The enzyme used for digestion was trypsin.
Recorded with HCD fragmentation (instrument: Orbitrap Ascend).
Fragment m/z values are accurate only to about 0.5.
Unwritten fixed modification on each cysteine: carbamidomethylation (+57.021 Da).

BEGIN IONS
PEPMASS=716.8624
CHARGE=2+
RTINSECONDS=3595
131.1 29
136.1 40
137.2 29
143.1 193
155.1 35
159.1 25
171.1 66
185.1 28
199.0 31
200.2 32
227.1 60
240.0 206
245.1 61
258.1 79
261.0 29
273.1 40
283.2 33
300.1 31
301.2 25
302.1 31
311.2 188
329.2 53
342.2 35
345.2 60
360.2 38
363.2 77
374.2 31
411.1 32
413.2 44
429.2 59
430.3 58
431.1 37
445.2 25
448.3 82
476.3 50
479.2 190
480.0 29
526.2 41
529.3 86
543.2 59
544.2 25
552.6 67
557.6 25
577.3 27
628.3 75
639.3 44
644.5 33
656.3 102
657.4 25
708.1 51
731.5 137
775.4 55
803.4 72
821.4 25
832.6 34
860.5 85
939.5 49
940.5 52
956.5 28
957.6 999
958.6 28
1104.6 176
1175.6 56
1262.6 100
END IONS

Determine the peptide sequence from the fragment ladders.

Precursor m/z 716.8624, charge 2+, neutral mass 1431.710 Da.

y series, read from the C-terminus, beginning at water plus a proton (19.018):
y? 155.1: +136.1 = unidentified residues
y? 302.1: +147.0 = F
y? 529.3: +227.2 = a gap that could be A + R, or K/Q + V, or L/I + N
y? 644.5: +115.2 = D
y? 731.5: +87.0 = S
y? 860.5: +129.0 = E
y? 957.6: +97.1 = P
y? 1104.6: +147.0 = F
y? 1175.6: +71.0 = A
y? 1262.6: +87.0 = S
Spacing between the final y ion and MH+: 170.1 = a gap that could be A + V, or G + L/I

In the b series, reading runs from the N-terminus and begins at a proton (1.007):
b2 171.1: +170.1 = a gap that could be A + V, or G + L/I
b3 258.1: +87.0 = S
b4 329.2: +71.1 = A
b5 476.3: +147.1 = F

Putting the steps together: [gap 170.1]SAFPESD[gap 227.2]F[gap 136.1]. This is not a full sequence.

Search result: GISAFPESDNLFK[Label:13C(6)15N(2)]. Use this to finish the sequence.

- GI: calculated 170.106, observed 170.1
- NL: calculated 227.127, observed 227.2
- K[Label:13C(6)15N(2)]: calculated 136.109, observed 136.1
Total: 1431.713 Da calculated, 1431.710 Da from the precursor.

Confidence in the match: almost certain
Peak labels: 155.1 y1 +K[Label:13C(6)15N(2)], 302.1 y2 +F, 529.3 y4 +NL, 644.5 y5 +D, 731.5 y6 +S, 860.5 y7 +E, 957.6 y8 +P, 479.2 y8++, 1104.6 y9 +F, 1175.6 y10 +A, 1262.6 y11 +S, 171.1 b2 +GI, 258.1 b3 +S, 329.2 b4 +A, 476.3 b5 +F, 939.5 y8-H2O, 940.5 y8-NH3, 240.0 b3-H2O, 311.2 b4-H2O, 143.1 a2, 448.3 a5, 958.6 y8 M+1